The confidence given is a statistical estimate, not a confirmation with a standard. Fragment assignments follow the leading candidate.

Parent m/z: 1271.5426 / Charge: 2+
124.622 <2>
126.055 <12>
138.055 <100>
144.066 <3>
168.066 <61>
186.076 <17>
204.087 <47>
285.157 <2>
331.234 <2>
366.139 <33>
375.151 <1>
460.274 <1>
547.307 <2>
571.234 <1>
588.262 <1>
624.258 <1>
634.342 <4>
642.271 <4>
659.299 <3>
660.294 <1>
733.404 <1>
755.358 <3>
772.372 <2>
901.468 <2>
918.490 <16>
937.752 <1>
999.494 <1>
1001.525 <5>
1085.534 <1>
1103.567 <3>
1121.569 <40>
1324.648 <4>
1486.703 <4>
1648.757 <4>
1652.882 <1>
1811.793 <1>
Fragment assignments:
- 138.055: ox HexNAc fragment
- 168.066: ox HexNAc-2H2O
- 204.087: ox HexNAc
- 1121.569: Y1
- 366.139: ox HexHexNAc
- 186.076: ox HexNAc-H2O
- 918.490: Y0
- 1648.757: Y4
- 1324.648: Y2
- 1486.703: Y3
- 642.271: b7-NH3
- 634.342: y6
- 144.066: ox HexNAc fragment
- 659.299: b7
- 755.358: b8-NH3
- 331.234: y3
- 547.307: y5
- 772.372: b8
- 285.157: b3
- 571.234: b6-NH3
- 733.404: y7
- 588.262: b6
- 460.274: y4
- 375.151: internal SSEA
Candidates: {"AN[Glycan:HexNAc4Hex5]VSSEALK selected as M+1": "90%"}
Modifications: an N-glycan of composition HexNAc4Hex5 on N2
Formula: C100H169N15O60
Calculated monoisotopic mass: 2540.0634 Da
Share of listed intensity explained: 92%
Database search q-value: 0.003
Residues the ladder does not order: A1-N2

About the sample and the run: Peptides were generated by digestion with trypsin. Instrument used: Q Exactive. Fragmentation used: HCD.